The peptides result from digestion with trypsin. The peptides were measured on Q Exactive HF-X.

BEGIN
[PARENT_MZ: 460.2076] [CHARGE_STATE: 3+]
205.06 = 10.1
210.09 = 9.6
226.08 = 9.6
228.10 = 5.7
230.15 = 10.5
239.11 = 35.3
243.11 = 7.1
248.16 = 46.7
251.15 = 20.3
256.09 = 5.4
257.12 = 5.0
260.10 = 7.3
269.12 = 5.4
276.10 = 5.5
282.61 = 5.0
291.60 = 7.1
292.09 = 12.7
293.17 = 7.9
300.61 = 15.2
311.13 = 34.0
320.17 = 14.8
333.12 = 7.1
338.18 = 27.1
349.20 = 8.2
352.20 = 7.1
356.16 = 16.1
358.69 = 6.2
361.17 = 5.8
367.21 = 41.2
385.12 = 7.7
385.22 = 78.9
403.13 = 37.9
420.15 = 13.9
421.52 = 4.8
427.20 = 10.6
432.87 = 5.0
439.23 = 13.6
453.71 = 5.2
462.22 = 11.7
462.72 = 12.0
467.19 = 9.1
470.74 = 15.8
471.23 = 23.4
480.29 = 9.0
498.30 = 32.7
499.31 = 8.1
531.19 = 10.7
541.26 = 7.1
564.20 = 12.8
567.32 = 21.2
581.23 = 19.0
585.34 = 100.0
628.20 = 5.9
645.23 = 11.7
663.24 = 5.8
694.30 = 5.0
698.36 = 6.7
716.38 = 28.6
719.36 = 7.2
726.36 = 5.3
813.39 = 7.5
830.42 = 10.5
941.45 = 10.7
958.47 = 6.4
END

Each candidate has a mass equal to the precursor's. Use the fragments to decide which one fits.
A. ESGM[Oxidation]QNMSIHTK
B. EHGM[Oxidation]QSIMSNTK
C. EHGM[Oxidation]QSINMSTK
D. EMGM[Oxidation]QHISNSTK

It's A: ESGM[Oxidation]QNMSIHTK. How many b and y ions match? 10 for A, 1 for B, 1 for C and 1 for D.

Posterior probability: 99%
What each peak is:
585.34  y5
385.22  y3
248.16  y2
367.21  y3-H2O
403.13  b4-H2O
498.30  y4
716.38  y6
338.18  int. SIH
471.23  y8-NH3++
567.32  y5-H2O
251.15  int. IH
470.74  y8-H2O++
320.17  int. SIH-H2O
439.23  int. SIHT
645.23  b6-H2O
941.45  y8-NH3
531.19  b5-H2O
830.42  y7
230.15  y2-H2O
480.29  y4-H2O
293.17  y5++
813.39  y7-NH3
243.11  int. QN
333.12  int. GM[Oxidation]Q
352.20  int. IHT
698.36  y6-H2O
958.47  y8
358.69  y6++
663.24  b6
276.10  int. M[Oxidation]Q
256.09  b3-H2O